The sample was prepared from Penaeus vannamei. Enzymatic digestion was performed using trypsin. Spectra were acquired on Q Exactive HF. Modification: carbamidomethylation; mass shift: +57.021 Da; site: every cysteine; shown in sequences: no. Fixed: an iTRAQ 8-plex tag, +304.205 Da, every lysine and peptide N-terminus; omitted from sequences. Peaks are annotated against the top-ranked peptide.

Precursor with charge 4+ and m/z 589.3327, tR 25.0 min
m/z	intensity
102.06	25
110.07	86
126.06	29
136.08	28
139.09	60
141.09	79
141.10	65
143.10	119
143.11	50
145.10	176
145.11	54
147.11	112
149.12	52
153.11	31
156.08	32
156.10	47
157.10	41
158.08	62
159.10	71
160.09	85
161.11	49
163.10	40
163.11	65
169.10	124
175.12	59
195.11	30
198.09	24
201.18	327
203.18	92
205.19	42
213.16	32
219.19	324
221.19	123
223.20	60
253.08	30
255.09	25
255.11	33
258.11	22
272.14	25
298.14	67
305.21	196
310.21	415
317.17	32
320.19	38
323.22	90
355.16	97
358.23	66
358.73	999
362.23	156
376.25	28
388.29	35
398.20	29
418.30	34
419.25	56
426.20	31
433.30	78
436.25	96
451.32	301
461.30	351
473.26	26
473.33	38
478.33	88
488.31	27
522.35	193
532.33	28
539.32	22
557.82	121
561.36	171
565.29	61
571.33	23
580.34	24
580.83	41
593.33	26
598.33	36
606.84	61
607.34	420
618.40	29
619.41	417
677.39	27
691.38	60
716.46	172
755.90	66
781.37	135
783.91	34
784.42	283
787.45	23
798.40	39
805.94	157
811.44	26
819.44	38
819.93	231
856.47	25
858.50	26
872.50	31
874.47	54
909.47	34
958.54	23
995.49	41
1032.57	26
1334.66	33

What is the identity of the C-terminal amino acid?
It is lysine (K).

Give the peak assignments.
451.32 y1
522.35 y2
619.41 y3
310.21 y3^2
716.46 y4
358.73 y4^2
571.33 y9^2
436.25 b1
565.29 b2
781.37 b4
607.34 b5^2
691.38 b7^2
755.90 b8^2
784.42 b9^2
819.93 b10^2
433.30 y1-H2O
598.33 b5-H2O^2
169.10 int. PA
195.11 int. PP
258.11 int. AEG
298.14 int. PAE
355.16 int. PAEG
426.20 int. PAEGA
102.06 imm(E)
305.21 tag ion

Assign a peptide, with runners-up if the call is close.
- METDKPAEGAPPAK | secure, 99%